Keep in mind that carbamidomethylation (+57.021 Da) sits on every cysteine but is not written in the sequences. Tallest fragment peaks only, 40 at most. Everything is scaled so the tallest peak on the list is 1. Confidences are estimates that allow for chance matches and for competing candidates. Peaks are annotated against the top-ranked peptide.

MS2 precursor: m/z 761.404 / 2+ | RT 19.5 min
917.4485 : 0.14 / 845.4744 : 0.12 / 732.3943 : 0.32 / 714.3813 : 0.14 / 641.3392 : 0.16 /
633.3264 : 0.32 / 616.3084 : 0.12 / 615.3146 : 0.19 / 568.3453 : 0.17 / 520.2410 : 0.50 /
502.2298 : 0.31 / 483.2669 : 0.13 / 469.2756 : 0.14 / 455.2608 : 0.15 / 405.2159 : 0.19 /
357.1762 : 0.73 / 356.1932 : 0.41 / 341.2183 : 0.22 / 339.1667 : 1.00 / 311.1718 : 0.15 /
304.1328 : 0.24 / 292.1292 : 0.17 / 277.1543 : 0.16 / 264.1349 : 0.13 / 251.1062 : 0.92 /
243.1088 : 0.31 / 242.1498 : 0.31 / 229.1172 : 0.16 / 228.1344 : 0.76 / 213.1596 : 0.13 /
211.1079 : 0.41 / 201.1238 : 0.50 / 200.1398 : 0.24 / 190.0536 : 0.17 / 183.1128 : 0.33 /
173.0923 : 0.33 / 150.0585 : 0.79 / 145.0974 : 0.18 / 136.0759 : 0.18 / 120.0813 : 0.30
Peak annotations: 150.0585: y1, 251.1062: y2, 229.1172: b2, 357.1762: b3, 520.2410: b4, 633.3264: b5, 732.3943: b6, 845.4744: b7, 304.1328: y3-H2O, 211.1079: b2-H2O, 339.1667: b3-H2O, 502.2298: b4-H2O, 615.3146: b5-H2O, 714.3813: b6-H2O, 201.1238: a2, 145.0974: int(AT-CO), 173.0923: int(AT), 200.1398: int(VQ-CO), 213.1596: int(IV), 228.1344: int(VQ), 242.1498: int(LQ), 243.1088: int(QN), 264.1349: int(QY-CO), 277.1543: int(YI), 292.1292: int(QY), 341.2183: int(VLQ), 356.1932: int(LQN), 405.2159: int(QYI), 455.2608: int(VLQN), 469.2756: int(LQNI), 136.0759: immonium Y
Peptide candidates:
1. EVQYIVLQNIATM	almost certain
Molecular formula: C68H112N16O21S
Theoretical neutral mass: 1520.7909 Da
Matched intensity: 86%
Backbone bonds with an ion: 8 of 12
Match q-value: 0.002
Protein's organism: Homo sapiens
Stretches of unproven order: E1-V2, Q8-A11

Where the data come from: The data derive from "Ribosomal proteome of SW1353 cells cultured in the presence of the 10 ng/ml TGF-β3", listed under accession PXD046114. The biological material was derived from Homo sapiens. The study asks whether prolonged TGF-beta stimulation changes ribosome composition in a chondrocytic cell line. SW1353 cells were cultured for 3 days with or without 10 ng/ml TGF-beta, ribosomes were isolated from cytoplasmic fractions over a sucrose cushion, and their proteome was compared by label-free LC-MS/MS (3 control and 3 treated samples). Sample details: strain: SW1353; material: isolated ribosomes (cytoplasmic fraction); treatment: TGF-beta3; dose: 10 ng/ml; time: 3 days; medium: DMEM high glucose with 10% fetal calf serum; extract: sucrose cushion ribosome pellet. Proteolysis: trypsin. Spectra from Q Exactive HF.